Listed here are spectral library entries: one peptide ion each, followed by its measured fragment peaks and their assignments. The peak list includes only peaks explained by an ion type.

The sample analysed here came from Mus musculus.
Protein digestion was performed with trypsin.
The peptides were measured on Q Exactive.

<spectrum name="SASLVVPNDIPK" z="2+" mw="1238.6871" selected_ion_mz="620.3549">
<masses>86.097 129.103 130.086 131.082 147.113 159.077 173.129 201.124 226.156 228.098 244.166 246.109 300.193 327.131 341.183 359.193 426.198 458.261 683.374 782.437 881.515</masses>
<heights>100 38 8 19 15 25 17 23 6 28 26 16 10 33 20 11 8 7 34 17 10</heights>
<ion>"imm. L/I" "y1-H2O" "y1-NH3" "a2" "y1" "b2" "internal SL-CO" "internal SL" "y2-H2O" "b3-H2O" "y2" "b3" "internal SLV" "internal PND" "b4-H2O" "b4" "internal VPND" "b5" "y6" "y7" "y8"</ion>
</spectrum>
How sure: firm, 99%

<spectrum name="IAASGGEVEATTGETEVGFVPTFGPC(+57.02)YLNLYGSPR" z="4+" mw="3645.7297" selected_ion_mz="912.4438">
<masses>272.171 286.138 304.165 359.205 403.197 416.225 579.291 586.283 670.325 685.355 692.375 772.362 806.414 814.394 871.427 885.423 919.507 1082.560 1083.565 1242.601 1339.652 1396.671 1543.727 1544.738 1644.801 1741.855 1742.849</masses>
<heights>42 31 21 23 21 72 100 22 48 37 37 28 67 21 90 23 34 28 29 17 59 70 20 22 11 51 61</heights>
<ion>"y2" "internal GEV" "internal VGF" "y3" "internal PTFG" "y4" "y5" "b7" "y11^2" "b8" "y6" "y13^2" "y7" "b9" "y15^2" "b10" "y8" "y9" "y9 isotope" "y10" "y11" "y12" "y13" "y13 isotope" "y14" "y15" "y15 isotope"</ion>
</spectrum>
How sure: firm, 99%